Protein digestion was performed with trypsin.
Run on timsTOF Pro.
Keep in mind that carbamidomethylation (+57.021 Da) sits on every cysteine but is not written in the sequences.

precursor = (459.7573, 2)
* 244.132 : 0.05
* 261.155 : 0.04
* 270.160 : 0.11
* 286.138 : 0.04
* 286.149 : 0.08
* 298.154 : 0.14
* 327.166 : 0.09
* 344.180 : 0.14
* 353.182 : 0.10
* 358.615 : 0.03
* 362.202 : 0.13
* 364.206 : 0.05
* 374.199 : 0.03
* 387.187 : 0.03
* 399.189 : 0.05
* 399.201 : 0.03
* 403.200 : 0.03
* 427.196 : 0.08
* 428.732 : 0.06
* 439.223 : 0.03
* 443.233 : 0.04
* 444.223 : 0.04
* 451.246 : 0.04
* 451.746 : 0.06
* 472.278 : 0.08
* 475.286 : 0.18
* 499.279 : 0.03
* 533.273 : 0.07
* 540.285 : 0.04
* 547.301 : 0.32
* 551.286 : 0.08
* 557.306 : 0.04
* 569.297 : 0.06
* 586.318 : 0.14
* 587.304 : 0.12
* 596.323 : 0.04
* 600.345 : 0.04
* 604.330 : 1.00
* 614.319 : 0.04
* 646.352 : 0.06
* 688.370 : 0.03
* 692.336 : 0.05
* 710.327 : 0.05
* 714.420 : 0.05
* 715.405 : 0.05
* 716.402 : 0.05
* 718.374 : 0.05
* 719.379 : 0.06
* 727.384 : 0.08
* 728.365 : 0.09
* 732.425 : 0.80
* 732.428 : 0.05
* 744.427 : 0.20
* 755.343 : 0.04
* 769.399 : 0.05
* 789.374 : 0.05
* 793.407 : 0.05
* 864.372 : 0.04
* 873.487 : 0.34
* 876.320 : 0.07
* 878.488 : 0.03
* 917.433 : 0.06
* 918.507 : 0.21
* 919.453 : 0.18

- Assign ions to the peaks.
  y2 = 261.155 | y3 = 362.202 | y4 = 475.286 | y5 = 604.330 | y6 = 732.425 | b3 = 444.223 | b4 = 557.306 | y2-17 = 244.132 | y5-18 = 586.318 | y5-17 = 587.304 | b2-17 = 298.154 | b3-17 = 427.196 | b4-17 = 540.285 | prec-17^2 = 451.246 | prec = 918.507 | int. ELT = 344.180 | int. KELT = 472.278

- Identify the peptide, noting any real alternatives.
  WKELTNK [0.99]

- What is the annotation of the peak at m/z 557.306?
  The ion at m/z 557.306 is b4, corresponding to the first 4 residues (WKEL), charge 1+.

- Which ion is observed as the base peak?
  Ion y5 is the peak at m/z 604.330: the last 5 residues (ELTNK), charge 1+.

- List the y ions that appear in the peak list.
  y2, y3, y4, y5 and y6.